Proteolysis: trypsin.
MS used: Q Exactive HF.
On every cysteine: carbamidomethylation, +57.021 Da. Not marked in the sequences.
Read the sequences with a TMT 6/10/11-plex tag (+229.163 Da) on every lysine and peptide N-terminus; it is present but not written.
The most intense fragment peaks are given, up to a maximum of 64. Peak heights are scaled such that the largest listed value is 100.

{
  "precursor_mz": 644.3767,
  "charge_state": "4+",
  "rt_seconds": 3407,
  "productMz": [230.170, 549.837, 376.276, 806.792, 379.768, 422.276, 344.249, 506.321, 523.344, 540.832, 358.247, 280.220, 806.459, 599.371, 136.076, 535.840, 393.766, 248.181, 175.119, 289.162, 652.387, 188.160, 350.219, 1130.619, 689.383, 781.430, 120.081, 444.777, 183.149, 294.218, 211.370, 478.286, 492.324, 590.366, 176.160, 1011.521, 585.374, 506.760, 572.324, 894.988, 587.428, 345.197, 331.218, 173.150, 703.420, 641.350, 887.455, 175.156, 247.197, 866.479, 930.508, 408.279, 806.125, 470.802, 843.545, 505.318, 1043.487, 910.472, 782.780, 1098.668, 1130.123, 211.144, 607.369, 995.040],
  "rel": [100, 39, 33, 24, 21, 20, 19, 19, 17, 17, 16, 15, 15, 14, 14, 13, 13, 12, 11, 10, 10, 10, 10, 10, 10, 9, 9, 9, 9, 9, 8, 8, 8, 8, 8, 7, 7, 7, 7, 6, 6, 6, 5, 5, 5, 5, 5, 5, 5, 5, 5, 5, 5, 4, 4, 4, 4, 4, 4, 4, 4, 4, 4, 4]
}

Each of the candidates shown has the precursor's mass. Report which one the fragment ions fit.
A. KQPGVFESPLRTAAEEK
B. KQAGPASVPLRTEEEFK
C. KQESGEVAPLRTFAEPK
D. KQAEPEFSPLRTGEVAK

B
b and y ions matched in the spectrum: 7 for A, 21 for B, 5 for C and 7 for D.

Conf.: almost certain
Fragment matches: 230.17 = whole tag | 549.84 = b7 2+ | 376.28 = y1 | 422.28 = b4 2+ | 506.32 = b6 2+ | 523.34 = y2 | 540.83 = b7-H2O 2+ | 358.25 = b2 2+ | 599.37 = b8 2+ | 393.77 = b3 2+ | 652.39 = y3 | 689.38 = y9 2+ | 781.43 = y4 | 120.08 = immonium F | 294.22 = b1 2+ | 590.37 = b8-H2O 2+ | 1011.52 = y6 | 894.99 = y14 2+ | 587.43 = b1 | 866.48 = y13 2+ | 930.51 = y15 2+ | 470.80 = b5 2+ | 843.55 = b4 | 910.47 = y5 | 1098.67 = b7